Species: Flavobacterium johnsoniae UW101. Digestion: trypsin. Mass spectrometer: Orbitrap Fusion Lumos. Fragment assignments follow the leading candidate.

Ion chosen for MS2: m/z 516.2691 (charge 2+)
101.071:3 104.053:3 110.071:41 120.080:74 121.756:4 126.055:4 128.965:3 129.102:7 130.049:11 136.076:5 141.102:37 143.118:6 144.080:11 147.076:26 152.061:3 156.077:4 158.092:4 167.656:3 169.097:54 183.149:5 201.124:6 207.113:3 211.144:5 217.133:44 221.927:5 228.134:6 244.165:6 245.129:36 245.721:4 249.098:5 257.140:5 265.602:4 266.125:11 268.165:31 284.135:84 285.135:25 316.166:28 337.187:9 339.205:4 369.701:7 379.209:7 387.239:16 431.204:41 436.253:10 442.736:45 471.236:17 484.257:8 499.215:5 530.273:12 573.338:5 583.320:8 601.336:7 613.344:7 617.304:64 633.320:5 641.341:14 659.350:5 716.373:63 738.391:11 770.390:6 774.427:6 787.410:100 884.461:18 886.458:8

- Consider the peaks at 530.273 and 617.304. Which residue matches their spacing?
  The gap amounts to 87.031; the matching residue is serine (S) at residue mass 87.032.

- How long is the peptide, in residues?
  A total of 9 residues.

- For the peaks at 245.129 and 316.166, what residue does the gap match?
  Peak-to-peak difference 71.037; matches alanine (A), residue mass 71.037.

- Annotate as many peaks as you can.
  147.076 (y1 +Q), 284.135 (y2 +H), 431.204 (y3 +F), 530.273 (y4 +V), 617.304 (y5 +S), 716.373 (y6 +V), 787.410 (y7 +A), 884.461 (y8 +P), 442.736 (y8^2), 245.129 (b2 +FP), 316.166 (b3 +A), 601.336 (b6 +VSV), 130.049 (y1-17), 266.125 (y2-18), 770.390 (y7-17), 484.257 (b5-18), 583.320 (b6-18), 217.133 (a2), 573.338 (a6), 141.102 (PA-28 internal), 169.097 (PA internal), 257.140 (FH-28 internal), 268.165 (PAV internal), 285.135 (FH internal), 471.236 (SVFH internal), 101.071 (imm(Q)), 110.071 (imm(H)), 120.080 (imm(F))

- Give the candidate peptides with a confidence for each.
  {"FPAVSVFHQ": "99%"}

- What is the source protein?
  PKD domain containing protein (Fjoh_1410, A5FK25), residues 431 to 439.